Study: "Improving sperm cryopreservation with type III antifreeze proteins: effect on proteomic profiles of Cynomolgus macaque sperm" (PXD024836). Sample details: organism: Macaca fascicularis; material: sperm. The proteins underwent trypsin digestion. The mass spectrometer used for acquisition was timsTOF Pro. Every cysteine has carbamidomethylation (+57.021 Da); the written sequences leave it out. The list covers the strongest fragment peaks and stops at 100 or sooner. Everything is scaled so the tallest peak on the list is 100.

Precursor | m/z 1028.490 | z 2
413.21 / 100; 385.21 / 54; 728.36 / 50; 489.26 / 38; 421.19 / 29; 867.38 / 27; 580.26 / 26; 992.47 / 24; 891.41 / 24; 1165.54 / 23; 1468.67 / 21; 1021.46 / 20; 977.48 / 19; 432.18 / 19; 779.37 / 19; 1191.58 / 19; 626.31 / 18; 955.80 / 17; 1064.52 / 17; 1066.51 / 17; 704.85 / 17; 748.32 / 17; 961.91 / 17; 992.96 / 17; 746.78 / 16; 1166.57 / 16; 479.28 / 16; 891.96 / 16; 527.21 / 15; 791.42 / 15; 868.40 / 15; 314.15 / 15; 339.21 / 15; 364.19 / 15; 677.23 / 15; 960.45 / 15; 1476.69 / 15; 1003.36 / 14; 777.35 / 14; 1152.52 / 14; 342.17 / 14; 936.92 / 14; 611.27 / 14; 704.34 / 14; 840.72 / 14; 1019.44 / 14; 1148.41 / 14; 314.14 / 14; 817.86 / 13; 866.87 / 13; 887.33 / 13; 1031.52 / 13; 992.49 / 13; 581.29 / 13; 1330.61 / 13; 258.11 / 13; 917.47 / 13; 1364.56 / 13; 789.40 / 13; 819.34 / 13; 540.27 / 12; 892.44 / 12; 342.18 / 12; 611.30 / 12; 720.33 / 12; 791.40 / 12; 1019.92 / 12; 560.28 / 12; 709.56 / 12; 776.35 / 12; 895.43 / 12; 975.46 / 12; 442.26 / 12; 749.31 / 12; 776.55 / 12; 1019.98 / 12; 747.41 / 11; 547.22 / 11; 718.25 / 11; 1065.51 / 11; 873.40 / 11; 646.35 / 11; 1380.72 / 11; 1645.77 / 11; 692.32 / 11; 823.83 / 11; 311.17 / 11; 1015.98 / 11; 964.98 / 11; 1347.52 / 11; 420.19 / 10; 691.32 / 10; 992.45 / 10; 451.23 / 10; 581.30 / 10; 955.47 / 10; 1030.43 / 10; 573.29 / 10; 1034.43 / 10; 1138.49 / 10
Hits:
#1 AGGAGVPAFYTPTGYGTLVQE (prob. 80%)
#2 anything else (prob. 20%)
Observed mass: 2054.965 Da
What each peak is: y2-H2O = 258.11, b5 = 314.14, b6 = 413.21, b8 = 581.30, y6 = 646.35, b9 = 728.36, y7-H2O = 791.40, b10 = 891.41, b11 = 992.49, p-NH3++ = 1019.98, y10 = 1064.52, y11 = 1165.54